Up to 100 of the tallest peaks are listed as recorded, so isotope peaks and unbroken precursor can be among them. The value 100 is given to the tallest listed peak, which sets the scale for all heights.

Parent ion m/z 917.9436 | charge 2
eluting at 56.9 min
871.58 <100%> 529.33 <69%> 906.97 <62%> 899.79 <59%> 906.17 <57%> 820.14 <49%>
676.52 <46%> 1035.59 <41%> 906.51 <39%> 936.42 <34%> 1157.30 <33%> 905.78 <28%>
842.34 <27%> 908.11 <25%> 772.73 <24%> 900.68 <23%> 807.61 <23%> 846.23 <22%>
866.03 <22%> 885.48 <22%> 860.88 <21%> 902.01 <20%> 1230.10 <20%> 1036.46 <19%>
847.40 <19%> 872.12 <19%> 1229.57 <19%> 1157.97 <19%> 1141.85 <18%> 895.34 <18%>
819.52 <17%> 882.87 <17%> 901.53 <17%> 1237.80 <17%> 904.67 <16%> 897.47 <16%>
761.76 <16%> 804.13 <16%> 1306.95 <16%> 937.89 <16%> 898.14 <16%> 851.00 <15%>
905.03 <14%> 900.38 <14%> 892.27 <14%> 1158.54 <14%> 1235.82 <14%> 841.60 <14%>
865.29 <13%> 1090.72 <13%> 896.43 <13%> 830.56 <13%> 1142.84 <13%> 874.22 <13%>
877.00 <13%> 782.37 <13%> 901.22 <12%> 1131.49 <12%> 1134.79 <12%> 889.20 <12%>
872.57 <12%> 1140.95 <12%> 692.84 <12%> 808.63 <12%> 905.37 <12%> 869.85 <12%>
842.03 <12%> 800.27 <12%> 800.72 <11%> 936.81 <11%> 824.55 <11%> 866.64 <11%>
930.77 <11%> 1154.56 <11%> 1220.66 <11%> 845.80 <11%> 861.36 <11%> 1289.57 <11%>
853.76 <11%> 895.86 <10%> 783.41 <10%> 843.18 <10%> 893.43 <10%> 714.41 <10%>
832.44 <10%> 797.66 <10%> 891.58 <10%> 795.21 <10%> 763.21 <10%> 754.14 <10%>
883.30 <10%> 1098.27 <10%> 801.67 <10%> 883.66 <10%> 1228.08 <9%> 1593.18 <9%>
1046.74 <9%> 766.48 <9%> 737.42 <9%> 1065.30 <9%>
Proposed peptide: NQGGGGETVVEMFPSGLR
How sure: near certain, 99%
Mods: none
Molecular formula: C77H123N23O27S
Monoisotopic mass: 1833.8679 Da
Precursor error: +2.6 ppm
Cleavages seen: 7 of 17
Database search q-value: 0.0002
From protein: Two-component response regulator ARR1 (ARR1, Q940D0)
Taxon: Arabidopsis thaliana
Neutral mass: 1833.873 Da
Residues the ladder does not order: N1-E7, P14-R18
Ions assigned:
529.33 → y5+
676.52 → y6+
1035.59 → y9+
936.42 → y8+
807.61 → y7+
1036.46 → y9+ iso1
1235.82 → y11+
782.37 → b9-H2O+
1134.79 → y10+
808.63 → y7+ iso1
1289.57 → b13-NH3+

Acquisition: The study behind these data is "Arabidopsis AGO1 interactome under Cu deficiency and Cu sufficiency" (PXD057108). The origin of the sample is Arabidopsis thaliana. Sample details: strain: Col-0; material: seedlings; time: 12 days growth; extract: Strep-Tactin affinity purification of TST-AGO1 complexes. The protease here was trypsin. Precursors were fragmented using CID; instrument: Orbitrap Fusion. MS2 resolution: low (0.5 m/z tolerance).